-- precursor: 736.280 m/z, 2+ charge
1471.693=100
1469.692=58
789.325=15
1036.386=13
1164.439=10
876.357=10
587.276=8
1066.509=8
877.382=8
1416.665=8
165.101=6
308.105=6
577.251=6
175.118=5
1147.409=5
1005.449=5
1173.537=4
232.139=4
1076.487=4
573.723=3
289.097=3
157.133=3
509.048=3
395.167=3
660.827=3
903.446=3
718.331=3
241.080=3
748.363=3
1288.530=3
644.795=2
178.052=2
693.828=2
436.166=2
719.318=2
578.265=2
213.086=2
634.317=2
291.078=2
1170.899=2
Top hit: FC[Carbamidomethyl]QC[Carbamidomethyl]SPDC[Carbamidomethyl]QNR
Confidence in the match: 99%
Elemental formula: C56H86N20O21S3
Monoisotopic mass: 1470.5439 Da
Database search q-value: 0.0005
Protein's organism: Mus musculus
Measured neutral mass: 1470.545 Da
Order not shown by the fragments: F1-C2, P6-D7, C8-N10
What each peak is:
1471.693=100 "?"
1469.692=58 "?"
789.325=15 "y_6"
1036.386=13 "y_8"
1164.439=10 "y_9"
876.357=10 "y_7"
587.276=8 "?"
1066.509=8 "?"
877.382=8 "?"
1416.665=8 "?"
165.101=6 "?"
308.105=6 "b_2"
577.251=6 "y_4"
175.118=5 "y_1"
1147.409=5 "y_9-NH3"
1005.449=5 "?"
1173.537=4 "?"
232.139=4 "?"
1076.487=4 "?"
573.723=3 "y_9-H2O^2+"
289.097=3 "?"
157.133=3 "?"
509.048=3 "?"
395.167=3 "y_6^2+"
660.827=3 "?"
903.446=3 "?"
718.331=3 "?"
241.080=3 "?"
748.363=3 "?"
1288.530=3 "?"
644.795=2 "?"
178.052=2 "?"
693.828=2 "?"
436.166=2 "b_3"
719.318=2 "?"
578.265=2 "?"
213.086=2 "?"
634.317=2 "?"
291.078=2 "?"
1170.899=2 "?"

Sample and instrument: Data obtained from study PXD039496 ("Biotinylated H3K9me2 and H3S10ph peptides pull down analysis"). The biological source of the sample is Mus musculus. Mouse spermatogonial stem cells were differentiated in vitro for 48 h by co-culture with testicular somatic cells, and lysates were used for pull-down with biotinylated histone H3 peptides. Unmodified H3, H3K9me2 and H3S10ph peptide baits (three replicates each) were compared to identify modification-specific binding proteins. Conditions of this sample: strain: EGFP-SSC cell line; material: spermatogonial stem cell lysate; treatment: H3K9me2 peptide bait; time: 48 h differentiation co-culture; extract: biotin-streptavidin peptide pull-down, on-bead digest. Digestion of the proteins employed trypsin. What were the spectra measured on? Orbitrap Fusion Lumos. Fragments with a clear isotope pattern were recalculated as singly charged ions.